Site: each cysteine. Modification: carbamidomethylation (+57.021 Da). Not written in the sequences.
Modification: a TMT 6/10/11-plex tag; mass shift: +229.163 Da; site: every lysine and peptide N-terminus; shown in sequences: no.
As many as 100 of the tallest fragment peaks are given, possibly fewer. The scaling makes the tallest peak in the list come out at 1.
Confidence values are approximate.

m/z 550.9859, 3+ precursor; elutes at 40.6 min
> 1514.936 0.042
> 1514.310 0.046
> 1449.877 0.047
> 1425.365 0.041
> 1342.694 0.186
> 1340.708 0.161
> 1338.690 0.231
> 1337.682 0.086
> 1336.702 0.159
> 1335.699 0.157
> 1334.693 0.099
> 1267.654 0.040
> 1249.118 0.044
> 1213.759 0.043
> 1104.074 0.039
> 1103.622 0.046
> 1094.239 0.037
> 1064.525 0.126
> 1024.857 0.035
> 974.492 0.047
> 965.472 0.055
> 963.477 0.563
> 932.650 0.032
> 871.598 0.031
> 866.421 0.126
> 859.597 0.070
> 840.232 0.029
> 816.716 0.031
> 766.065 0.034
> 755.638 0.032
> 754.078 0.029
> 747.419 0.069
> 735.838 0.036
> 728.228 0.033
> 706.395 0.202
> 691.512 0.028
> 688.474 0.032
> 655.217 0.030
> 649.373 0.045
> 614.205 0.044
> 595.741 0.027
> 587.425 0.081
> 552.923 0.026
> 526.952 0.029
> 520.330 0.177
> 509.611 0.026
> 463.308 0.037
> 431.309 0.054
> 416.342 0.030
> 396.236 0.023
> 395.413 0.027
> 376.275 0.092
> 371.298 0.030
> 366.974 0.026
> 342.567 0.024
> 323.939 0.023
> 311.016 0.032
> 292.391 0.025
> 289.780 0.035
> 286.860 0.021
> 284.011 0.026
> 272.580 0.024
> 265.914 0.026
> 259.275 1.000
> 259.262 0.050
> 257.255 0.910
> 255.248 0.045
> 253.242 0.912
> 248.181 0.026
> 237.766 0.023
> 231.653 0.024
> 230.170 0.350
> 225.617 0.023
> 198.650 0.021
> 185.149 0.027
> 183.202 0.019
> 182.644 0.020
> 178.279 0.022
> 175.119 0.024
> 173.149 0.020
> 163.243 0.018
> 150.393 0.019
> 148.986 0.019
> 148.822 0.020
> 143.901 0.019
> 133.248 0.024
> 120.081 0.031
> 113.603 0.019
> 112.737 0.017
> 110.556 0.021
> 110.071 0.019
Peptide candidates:
- KTPCGEGSK (confidence 99%)
PTMs: only the fixed ones
Elemental formula: C62[13C]12H126N15[15N]3O21S
Mass error: -1.2 ppm
Intensity explained: 23%
Bonds covered: 8 of 8
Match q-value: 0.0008
Measured neutral mass: 1649.936 Da
Stretches of unproven order: none
Fragment matches: 963.477 [y7]; 230.170 [cleaved tag]; 706.395 [y5]; 520.330 [y3]; 1064.525 [y8]; 866.421 [y6]; 376.275 [y1]; 587.425 [b1]; 649.373 [y4]; 463.308 [y2]; 688.474 [b2]

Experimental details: Taxon: Mytilus galloprovincialis. The sample: run type: fraction series; material: gills; mixed conditions: control, solvent control (acetone) and TDCPP 10 µg/L at 7 and 28 days; extract: high pH reversed-phase peptide fraction; fraction: fraction 6. The protein sample was treated with trypsin for digestion. Acquired on LTQ Orbitrap Elite.